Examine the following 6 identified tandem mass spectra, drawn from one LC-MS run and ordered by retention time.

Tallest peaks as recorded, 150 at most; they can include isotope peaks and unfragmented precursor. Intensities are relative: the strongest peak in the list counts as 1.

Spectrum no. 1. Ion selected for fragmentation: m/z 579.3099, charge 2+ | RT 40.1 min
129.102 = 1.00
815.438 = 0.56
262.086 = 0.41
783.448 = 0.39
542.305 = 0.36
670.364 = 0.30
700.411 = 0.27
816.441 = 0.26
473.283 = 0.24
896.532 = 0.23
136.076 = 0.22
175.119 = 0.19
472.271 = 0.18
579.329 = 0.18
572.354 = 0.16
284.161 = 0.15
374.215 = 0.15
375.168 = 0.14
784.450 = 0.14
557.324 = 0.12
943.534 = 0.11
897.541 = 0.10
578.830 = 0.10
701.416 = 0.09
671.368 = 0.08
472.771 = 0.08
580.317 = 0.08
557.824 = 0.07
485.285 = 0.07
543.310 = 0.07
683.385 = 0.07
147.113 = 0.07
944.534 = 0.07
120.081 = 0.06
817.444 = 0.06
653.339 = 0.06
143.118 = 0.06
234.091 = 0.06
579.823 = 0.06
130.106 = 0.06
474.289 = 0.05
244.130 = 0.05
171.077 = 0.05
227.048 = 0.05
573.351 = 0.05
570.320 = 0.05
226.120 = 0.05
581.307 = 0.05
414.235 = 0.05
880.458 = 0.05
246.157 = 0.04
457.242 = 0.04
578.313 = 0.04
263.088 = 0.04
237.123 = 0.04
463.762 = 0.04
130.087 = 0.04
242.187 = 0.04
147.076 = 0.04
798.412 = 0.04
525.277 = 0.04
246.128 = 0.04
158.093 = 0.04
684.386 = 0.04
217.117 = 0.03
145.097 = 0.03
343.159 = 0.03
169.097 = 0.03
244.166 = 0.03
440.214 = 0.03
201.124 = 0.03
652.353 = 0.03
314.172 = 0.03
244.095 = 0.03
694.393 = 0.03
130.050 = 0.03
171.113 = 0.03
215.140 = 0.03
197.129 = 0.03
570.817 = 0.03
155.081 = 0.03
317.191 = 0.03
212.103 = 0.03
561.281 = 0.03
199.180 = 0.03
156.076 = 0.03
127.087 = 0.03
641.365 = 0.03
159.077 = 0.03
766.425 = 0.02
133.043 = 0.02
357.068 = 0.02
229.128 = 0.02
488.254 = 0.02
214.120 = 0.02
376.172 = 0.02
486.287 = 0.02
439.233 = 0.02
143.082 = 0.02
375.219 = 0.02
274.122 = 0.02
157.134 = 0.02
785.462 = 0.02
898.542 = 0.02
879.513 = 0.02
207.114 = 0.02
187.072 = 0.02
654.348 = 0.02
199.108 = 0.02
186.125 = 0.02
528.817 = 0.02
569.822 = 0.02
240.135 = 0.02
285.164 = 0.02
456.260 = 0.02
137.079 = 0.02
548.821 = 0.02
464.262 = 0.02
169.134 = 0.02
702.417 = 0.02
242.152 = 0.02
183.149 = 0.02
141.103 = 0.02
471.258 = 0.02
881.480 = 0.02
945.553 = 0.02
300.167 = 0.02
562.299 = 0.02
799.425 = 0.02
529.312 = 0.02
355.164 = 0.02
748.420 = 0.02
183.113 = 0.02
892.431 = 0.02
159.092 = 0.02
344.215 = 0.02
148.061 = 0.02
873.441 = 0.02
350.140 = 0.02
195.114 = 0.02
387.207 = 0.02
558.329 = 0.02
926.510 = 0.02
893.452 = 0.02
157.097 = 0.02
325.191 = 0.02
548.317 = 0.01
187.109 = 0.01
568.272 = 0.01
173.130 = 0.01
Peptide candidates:
1. TC(+57.02)ILQGPAAAR (99%)
Formula: C48H84N16O15S
Intensity explained: 31%
Order not shown by the fragments: T1-C2, P7-A8
Fragment annotation:
  175.119 y1
  246.157 y2
  317.191 y3
  485.285 y5
  542.305 y6
  670.364 y7
  783.448 y8
  896.532 y9
  262.086 b2
  375.168 b3
  488.254 b4
  158.093 y1-NH3
  229.128 y2-NH3
  300.167 y3-NH3
  525.277 y6-NH3
  653.339 y7-NH3
  766.425 y8-NH3
  879.513 y9-NH3
  234.091 a2
  214.120 int. AAA
  226.120 int. GPA
  240.135 int. PAA
  387.207 int. C(+57.02)IL
  133.043 Imm-C(cam)
  263.088 b2 M+1
  376.172 b3 M+1
  486.287 y5 M+1
  543.310 y6 M+1
  654.348 y7-NH3 M+1
  671.368 y7 M+1
  784.450 y8 M+1
  897.541 y9 M+1
  898.542 y9 M+2

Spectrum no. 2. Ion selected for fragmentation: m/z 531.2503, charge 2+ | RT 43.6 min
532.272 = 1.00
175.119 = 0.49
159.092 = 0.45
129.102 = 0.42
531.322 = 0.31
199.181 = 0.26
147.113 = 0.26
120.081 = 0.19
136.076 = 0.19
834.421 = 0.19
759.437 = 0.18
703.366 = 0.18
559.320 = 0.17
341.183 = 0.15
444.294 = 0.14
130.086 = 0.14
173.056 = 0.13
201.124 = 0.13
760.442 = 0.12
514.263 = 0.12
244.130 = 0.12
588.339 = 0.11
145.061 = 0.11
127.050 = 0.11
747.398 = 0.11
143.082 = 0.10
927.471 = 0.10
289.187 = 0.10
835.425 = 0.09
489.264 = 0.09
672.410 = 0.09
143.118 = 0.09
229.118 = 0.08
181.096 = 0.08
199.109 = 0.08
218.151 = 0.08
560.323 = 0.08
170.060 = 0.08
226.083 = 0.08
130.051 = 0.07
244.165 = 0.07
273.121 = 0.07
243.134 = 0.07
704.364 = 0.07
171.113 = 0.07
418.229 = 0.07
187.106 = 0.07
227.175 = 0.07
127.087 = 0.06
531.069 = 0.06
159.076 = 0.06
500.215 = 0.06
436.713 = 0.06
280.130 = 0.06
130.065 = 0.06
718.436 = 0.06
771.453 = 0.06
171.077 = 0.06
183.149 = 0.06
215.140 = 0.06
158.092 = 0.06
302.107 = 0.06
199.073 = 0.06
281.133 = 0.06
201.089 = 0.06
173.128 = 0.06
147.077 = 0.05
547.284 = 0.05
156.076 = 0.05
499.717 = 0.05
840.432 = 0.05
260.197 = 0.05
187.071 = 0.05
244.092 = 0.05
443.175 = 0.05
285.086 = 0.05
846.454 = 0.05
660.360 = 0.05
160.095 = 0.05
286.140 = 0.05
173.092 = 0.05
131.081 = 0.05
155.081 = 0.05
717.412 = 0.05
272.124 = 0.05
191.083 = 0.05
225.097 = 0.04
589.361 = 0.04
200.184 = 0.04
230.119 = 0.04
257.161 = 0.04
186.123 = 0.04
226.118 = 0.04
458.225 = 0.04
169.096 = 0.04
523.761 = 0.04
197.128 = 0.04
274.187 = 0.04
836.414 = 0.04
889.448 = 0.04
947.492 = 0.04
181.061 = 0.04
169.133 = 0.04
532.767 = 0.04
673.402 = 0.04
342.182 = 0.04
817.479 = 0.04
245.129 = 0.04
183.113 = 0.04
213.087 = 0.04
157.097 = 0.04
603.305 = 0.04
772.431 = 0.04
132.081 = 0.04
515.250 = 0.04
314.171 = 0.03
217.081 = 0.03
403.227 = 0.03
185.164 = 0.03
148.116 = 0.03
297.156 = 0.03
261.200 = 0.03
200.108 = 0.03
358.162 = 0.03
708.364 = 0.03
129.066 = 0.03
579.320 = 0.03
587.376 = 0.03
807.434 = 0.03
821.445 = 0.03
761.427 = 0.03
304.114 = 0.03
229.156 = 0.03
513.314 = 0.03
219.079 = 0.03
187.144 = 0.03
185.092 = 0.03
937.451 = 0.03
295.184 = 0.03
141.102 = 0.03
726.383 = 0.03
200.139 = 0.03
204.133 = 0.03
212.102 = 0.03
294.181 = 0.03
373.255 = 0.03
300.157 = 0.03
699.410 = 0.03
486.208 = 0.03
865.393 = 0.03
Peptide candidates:
1. GDWDVAEAAK (99%)
Formula: C46H68N12O17
Intensity explained: 22%
Order not shown by the fragments: G1-D2
Fragment annotation:
  147.113 y1
  218.151 y2
  289.187 y3
  418.229 y4
  489.264 y5
  588.339 y6
  703.366 y7
  889.448 y8
  173.056 b2
  129.102 y1-H2O
  130.086 y1-NH3
  200.139 y2-H2O
  201.124 y2-NH3
  436.713 y8-NH3^2
  145.061 a2
  272.124 int. AEA
  286.140 int. DVA
  300.157 int. VAE
  159.092 Imm-W
  148.116 y1 M+1
  160.095 Imm-W M+1
  704.364 y7 M+1

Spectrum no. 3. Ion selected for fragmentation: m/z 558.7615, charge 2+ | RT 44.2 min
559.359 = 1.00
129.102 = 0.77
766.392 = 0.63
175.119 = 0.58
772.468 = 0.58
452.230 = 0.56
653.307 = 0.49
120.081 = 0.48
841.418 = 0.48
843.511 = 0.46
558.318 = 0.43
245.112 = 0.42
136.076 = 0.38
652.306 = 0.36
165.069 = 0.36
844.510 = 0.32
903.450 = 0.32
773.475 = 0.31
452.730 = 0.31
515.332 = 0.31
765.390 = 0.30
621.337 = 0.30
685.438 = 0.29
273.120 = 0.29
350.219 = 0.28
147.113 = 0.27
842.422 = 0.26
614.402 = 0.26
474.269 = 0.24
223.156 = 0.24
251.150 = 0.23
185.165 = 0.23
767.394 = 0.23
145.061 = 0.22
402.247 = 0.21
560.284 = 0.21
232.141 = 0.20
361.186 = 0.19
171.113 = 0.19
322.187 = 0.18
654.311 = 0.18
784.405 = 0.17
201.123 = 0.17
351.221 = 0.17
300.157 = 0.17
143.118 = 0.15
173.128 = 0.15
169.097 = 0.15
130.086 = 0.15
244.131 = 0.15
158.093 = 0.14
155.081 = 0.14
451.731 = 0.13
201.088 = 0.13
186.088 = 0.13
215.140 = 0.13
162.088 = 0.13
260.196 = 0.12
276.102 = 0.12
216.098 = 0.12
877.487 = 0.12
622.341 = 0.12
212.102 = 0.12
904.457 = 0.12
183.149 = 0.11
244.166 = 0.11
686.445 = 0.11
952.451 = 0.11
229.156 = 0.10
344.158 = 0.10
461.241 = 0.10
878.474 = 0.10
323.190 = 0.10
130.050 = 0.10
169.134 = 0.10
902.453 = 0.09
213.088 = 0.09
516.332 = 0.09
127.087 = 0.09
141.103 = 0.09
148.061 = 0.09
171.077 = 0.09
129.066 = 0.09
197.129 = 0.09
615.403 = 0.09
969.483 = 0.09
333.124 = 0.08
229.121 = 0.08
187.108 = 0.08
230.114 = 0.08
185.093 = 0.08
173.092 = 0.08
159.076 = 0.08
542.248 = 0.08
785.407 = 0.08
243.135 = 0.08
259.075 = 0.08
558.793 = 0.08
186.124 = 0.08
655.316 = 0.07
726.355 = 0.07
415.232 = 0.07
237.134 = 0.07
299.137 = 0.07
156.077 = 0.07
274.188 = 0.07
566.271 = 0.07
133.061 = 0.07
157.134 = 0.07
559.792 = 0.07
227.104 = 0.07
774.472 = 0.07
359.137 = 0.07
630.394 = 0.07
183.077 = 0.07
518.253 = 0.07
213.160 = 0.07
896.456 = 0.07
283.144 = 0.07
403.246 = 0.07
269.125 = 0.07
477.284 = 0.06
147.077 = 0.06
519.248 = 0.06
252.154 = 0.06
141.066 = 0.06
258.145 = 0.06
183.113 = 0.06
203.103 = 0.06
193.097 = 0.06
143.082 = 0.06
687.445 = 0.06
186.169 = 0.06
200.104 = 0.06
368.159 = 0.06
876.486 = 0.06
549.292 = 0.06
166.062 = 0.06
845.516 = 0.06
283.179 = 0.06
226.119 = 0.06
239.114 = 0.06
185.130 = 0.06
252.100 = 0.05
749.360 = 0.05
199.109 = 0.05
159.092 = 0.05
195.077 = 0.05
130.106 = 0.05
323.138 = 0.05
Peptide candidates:
1. M(+15.99)QGYFIEGR (99%)
Formula: C49H73N13O15S
Intensity explained: 23%
Order not shown by the fragments: none
Fragment annotation:
  175.119 y1
  232.141 y2
  361.186 y3
  474.269 y4
  621.337 y5
  784.405 y6
  841.418 y7
  969.483 y8
  276.102 b2
  333.124 b3
  158.093 y1-NH3
  344.158 y3-NH3
  766.392 y6-H2O
  952.451 y8-NH3
  212.102 b2-CH4SO
  259.075 b2-NH3
  269.125 b3-CH4SO
  300.157 int. IEG
  368.159 int. GYF
  120.081 Imm-F
  136.076 Imm-Y
  622.341 y5 M+1
  767.394 y6-H2O M+1
  785.407 y6 M+1
  842.422 y7 M+1

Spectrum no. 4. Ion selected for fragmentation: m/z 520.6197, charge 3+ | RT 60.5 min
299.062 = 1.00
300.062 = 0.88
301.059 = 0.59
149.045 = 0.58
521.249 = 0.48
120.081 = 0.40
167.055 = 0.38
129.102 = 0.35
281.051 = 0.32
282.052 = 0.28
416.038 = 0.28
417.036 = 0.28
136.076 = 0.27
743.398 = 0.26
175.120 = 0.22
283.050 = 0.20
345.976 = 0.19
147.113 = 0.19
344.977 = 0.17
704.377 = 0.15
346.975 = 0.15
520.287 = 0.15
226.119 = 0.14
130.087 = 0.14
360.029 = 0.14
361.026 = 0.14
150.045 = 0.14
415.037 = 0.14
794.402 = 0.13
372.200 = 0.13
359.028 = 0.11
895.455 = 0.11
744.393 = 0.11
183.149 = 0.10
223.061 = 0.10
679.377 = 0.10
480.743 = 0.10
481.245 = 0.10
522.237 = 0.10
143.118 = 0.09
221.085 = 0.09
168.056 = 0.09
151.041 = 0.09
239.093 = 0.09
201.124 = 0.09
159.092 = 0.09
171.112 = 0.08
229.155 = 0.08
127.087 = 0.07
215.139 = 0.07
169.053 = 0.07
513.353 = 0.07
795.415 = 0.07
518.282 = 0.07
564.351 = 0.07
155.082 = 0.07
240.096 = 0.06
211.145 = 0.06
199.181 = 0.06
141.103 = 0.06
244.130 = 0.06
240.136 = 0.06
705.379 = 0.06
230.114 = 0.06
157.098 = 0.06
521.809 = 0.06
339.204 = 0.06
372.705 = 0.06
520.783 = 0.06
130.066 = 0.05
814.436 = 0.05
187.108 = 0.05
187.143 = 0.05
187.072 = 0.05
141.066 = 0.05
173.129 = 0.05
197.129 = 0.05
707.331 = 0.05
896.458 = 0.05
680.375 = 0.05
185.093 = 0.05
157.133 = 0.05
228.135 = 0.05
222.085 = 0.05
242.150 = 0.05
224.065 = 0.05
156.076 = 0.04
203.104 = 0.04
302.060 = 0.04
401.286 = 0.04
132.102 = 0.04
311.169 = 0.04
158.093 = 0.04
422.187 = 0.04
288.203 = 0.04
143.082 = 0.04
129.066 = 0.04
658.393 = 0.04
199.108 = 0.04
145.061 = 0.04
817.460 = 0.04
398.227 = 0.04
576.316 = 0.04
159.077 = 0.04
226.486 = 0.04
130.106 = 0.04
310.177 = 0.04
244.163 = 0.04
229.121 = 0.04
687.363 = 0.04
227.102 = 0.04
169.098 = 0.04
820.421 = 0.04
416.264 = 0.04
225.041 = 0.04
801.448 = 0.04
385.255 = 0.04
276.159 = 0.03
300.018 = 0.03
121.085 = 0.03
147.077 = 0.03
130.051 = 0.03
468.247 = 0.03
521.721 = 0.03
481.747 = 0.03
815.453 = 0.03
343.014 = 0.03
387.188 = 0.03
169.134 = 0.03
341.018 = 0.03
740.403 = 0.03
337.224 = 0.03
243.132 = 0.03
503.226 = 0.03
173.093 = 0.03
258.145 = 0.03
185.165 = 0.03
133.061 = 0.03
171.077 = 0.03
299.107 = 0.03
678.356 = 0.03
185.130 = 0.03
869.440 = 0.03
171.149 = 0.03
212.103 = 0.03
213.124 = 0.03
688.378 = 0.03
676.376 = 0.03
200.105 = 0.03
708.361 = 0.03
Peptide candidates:
1. KTQAFAGLPQLEEK (90%)
Formula: C70H114N18O22
Intensity explained: 14%
Order not shown by the fragments: K1-F5, A6-G7, P9-Q10
Fragment annotation:
  147.113 y1
  276.159 y2
  203.104 y3^2
  518.282 y4
  743.398 y6
  372.200 y6^2
  576.316 b5
  704.377 b7
  817.460 b8
  129.102 y1-H2O
  130.087 y1-NH3
  258.145 y2-H2O
  130.066 y2-NH3^2
  387.188 y3-H2O
  213.124 b2-NH3
  676.376 a7
  120.081 Imm-F
  121.085 Imm-F M+1
  372.705 y6^2 M+1
  705.379 b7 M+1

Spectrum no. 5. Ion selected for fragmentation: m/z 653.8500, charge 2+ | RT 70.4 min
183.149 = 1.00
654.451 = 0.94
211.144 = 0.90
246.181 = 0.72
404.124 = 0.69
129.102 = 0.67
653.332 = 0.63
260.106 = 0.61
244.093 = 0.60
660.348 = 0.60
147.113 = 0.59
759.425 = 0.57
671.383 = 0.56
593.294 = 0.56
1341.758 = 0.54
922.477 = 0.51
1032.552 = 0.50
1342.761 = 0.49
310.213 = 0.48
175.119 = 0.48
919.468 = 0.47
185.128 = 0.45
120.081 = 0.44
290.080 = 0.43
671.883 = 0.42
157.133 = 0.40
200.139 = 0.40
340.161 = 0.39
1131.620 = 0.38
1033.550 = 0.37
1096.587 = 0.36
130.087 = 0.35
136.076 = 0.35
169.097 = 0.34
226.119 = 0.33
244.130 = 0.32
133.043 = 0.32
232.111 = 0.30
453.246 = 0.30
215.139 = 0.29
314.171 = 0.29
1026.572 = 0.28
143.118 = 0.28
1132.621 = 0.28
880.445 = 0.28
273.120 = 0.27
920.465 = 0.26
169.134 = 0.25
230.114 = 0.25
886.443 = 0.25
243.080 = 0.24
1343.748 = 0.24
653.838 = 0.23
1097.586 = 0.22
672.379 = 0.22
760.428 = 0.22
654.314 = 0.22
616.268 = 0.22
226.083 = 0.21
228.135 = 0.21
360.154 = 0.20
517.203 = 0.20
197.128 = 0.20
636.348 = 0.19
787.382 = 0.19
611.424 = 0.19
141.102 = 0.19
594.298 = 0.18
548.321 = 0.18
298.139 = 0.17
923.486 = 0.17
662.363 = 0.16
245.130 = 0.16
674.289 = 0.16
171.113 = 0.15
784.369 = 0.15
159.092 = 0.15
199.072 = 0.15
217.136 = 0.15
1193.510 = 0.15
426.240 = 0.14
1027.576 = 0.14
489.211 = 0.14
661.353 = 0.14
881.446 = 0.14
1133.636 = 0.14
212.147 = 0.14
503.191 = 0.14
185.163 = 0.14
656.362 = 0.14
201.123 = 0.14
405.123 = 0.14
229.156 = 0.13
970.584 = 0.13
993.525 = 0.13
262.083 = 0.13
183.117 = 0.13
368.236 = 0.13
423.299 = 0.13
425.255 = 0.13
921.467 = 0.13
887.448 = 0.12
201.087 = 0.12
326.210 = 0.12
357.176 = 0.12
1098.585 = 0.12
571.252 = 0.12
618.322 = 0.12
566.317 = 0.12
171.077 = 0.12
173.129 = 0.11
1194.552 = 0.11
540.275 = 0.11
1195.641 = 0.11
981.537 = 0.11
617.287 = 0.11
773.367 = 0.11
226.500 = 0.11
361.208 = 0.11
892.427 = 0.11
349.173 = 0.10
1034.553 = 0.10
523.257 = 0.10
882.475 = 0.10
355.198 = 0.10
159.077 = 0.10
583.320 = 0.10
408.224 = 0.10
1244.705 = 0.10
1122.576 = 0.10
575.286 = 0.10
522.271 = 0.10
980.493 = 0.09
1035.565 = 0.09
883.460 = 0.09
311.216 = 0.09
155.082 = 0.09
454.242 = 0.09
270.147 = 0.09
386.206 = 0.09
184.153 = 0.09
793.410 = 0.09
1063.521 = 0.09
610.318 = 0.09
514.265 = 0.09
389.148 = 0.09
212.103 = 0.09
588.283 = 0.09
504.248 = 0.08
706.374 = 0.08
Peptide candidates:
1. IAEISSLPFDSK (90%)
Formula: C59H95N13O20
Intensity explained: 14%
Order not shown by the fragments: I1-A2, P8-F9, D10-S11
Fragment annotation:
  147.113 y1
  349.173 y3
  593.294 y5
  706.374 y6
  793.410 y7
  880.445 y8
  993.525 y9
  1122.576 y10
  185.128 b2
  314.171 b3
  129.102 y1-H2O
  130.087 y1-NH3
  575.286 y5-H2O
  157.133 a2
  120.081 Imm-F
  594.298 y5 M+1
  881.446 y8 M+1

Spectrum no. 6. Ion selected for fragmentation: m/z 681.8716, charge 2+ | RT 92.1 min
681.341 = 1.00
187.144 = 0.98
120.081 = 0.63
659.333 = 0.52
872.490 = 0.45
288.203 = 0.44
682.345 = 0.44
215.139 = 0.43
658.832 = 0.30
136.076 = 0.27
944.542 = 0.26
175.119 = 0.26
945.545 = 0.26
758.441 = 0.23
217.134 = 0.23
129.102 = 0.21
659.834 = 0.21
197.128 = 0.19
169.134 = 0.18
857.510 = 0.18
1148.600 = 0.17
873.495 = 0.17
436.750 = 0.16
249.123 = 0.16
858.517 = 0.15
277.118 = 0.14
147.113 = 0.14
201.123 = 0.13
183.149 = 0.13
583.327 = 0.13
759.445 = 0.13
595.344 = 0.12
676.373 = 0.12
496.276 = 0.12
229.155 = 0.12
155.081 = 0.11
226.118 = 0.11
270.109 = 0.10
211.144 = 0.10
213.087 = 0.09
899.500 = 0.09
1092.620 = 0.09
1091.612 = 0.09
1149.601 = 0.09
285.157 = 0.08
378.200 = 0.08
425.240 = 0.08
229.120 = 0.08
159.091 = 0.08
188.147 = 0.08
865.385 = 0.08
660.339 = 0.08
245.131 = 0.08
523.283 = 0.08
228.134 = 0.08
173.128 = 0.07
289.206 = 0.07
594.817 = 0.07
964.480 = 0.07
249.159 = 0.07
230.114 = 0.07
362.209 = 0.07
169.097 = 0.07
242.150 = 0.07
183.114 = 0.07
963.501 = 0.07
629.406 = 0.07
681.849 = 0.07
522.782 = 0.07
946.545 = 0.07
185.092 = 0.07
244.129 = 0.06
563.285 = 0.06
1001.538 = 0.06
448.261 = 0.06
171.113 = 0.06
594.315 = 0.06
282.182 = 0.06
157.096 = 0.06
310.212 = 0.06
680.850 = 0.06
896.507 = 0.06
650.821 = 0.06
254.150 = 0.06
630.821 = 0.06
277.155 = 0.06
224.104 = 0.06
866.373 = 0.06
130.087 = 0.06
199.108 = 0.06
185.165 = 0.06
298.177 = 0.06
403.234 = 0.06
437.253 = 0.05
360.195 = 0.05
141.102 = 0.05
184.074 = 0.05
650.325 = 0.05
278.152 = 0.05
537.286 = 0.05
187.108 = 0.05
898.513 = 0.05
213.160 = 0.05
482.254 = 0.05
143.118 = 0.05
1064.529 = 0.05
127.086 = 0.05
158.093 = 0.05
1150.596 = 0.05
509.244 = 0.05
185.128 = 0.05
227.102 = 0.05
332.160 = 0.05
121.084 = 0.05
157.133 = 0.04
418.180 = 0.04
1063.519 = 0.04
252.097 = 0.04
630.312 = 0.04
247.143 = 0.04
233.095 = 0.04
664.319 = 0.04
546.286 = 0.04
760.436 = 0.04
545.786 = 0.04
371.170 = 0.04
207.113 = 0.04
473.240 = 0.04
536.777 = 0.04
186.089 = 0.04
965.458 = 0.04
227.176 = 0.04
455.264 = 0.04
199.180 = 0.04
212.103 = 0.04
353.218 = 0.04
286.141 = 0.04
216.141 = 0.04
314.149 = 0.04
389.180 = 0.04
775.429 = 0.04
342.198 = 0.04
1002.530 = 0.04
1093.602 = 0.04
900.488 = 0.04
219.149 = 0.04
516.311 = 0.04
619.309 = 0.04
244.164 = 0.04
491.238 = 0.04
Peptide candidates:
1. TIFEPVIDAVMK (99%)
Formula: C63H103N13O18S
Intensity explained: 30%
Order not shown by the fragments: T1-I2, A9-V10
Fragment annotation:
  147.113 y1
  278.152 y2
  448.261 y4
  563.285 y5
  676.373 y6
  775.429 y7
  872.490 y8
  436.750 y8^2
  1001.538 y9
  1148.600 y10
  215.139 b2
  362.209 b3
  129.102 y1-H2O
  130.087 y1-NH3
  360.195 y3-NH3
  197.128 b2-H2O
  473.240 b4-H2O
  187.144 a2
  286.141 int. DAV
  310.212 int. PVI
  425.240 int. PVID
  496.276 int. PVIDA
  595.344 int. PVIDAV
  120.081 Imm-F
  121.084 Imm-F M+1
  188.147 a2 M+1
  216.141 b2 M+1
  437.253 y8^2 M+1
  873.495 y8 M+1
  1149.601 y10 M+1
  1150.596 y10 M+2

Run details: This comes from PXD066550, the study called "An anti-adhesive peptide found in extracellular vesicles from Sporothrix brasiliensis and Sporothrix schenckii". Species of origin: Sporothrix sp. EVs lyophilized, bead-lysed in 8 M urea, reduced (DTT), alkylated (iodoacetamide), trypsin-digested, stage-tip desalted; nanoLC C18 90-min gradient on Orbitrap Exploris 480, DDA with HCD. The enzyme used for digestion was trypsin. Spectra were acquired by HCD fragmentation; the instrument was Orbitrap Exploris 480.